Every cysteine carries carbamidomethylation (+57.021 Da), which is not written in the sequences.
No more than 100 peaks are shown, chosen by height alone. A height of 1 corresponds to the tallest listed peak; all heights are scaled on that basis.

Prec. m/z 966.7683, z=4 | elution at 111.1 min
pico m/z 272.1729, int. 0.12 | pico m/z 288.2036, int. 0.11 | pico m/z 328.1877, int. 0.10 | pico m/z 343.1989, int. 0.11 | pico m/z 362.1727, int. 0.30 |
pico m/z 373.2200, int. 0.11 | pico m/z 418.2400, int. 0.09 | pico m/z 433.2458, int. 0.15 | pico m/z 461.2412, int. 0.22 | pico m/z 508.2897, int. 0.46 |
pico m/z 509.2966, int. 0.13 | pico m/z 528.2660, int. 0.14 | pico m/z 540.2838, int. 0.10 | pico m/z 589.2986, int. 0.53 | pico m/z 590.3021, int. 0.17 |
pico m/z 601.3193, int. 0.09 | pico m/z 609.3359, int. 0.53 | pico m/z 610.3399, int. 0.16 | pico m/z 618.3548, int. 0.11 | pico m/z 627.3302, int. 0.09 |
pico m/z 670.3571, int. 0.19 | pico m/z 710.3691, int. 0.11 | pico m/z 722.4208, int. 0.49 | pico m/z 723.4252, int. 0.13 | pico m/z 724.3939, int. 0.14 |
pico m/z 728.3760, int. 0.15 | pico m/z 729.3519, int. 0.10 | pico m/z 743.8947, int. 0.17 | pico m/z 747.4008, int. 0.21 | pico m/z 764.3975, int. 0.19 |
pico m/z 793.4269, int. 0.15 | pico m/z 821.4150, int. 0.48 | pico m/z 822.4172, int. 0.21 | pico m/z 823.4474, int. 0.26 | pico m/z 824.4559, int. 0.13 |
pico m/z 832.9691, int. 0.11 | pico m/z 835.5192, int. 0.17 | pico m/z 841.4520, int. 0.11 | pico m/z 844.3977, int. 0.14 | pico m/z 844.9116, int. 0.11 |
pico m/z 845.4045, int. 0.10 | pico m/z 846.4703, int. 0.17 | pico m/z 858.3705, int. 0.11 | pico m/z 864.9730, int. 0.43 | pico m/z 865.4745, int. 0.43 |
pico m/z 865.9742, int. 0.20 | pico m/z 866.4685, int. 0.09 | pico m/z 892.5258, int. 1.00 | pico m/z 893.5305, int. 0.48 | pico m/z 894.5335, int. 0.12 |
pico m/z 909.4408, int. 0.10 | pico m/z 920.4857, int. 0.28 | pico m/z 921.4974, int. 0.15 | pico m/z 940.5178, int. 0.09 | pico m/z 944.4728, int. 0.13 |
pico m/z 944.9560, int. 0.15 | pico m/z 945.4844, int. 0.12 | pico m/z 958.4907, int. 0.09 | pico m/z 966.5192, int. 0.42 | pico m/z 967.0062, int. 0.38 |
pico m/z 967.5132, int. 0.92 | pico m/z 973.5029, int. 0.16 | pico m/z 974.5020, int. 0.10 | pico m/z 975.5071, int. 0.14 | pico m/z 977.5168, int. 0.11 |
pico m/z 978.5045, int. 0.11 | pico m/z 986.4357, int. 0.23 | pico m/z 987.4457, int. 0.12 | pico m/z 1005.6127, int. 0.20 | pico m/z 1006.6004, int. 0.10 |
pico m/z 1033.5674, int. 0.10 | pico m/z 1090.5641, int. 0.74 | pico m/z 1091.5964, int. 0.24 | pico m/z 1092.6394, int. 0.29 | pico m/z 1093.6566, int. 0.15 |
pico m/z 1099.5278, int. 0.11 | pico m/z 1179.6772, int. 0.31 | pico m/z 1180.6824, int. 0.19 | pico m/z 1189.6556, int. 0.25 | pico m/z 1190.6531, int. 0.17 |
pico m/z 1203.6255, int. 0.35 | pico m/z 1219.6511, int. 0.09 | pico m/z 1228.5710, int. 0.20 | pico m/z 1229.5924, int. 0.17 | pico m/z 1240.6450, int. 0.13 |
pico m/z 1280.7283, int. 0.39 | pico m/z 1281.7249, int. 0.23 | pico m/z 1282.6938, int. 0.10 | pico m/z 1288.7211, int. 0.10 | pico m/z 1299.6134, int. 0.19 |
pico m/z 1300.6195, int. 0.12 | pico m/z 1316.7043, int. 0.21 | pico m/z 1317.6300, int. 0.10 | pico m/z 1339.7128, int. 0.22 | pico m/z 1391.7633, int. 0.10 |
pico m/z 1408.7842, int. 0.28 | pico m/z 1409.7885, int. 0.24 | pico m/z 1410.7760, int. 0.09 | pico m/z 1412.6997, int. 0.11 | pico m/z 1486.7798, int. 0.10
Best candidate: FVDVQPSSLSQEEQLEAILSAAIQTSSLGLLTGYIR, firm, 99%
PTMs: none | Formula: C171H279N43O58 | Calculated mass: 3863.0204 Da | Error: +6.1 ppm | Bond coverage: 15 of 35 | From protein: Protein ELYS (AHCTF1, Q8WYP5) | Species: Homo sapiens | Observed mass: 3863.044 Da | Order not shown by the fragments: F1-D3, P6-L9, S10-E12, E13-I23, G29-L30, G33-Y34, I35-R36
Assigned peaks:
892.5258 y8
609.3359 y5
589.2986 b5
722.4208 y6
893.5305 y8 isotope
508.2897 y4
1280.7283 y12
1179.6772 y11
362.1727 b3
1092.6394 y10
1408.7842 y13
1409.7885 y13 isotope
1281.7249 y12 isotope
461.2412 b4
1005.6127 y9
1299.6134 b12-H2O
1180.6824 y11 isotope
590.3021 b5 isotope
973.5029 b9
610.3399 y5 isotope
433.2458 a4
509.2966 y4 isotope
723.4252 y6 isotope
894.5335 y8 2nd isotope
1300.6195 b12-H2O isotope
343.1989 internal IQT
288.2036 y2
974.5020 b9 isotope
1317.6300 b12
1391.7633 y13-NH3

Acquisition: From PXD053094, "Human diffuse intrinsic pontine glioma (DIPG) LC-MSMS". The sample originates from Homo sapiens. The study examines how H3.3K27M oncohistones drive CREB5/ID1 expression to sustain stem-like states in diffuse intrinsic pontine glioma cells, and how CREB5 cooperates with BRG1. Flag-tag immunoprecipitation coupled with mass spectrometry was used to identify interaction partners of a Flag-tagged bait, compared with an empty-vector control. Conditions of this sample: material: anti-Flag immunoprecipitate from whole-cell lysate; extract: Flag affinity pull-down, SDS-PAGE gel bands. Digest: trypsin. Instrument = Q Exactive HF; fragmentation = HCD.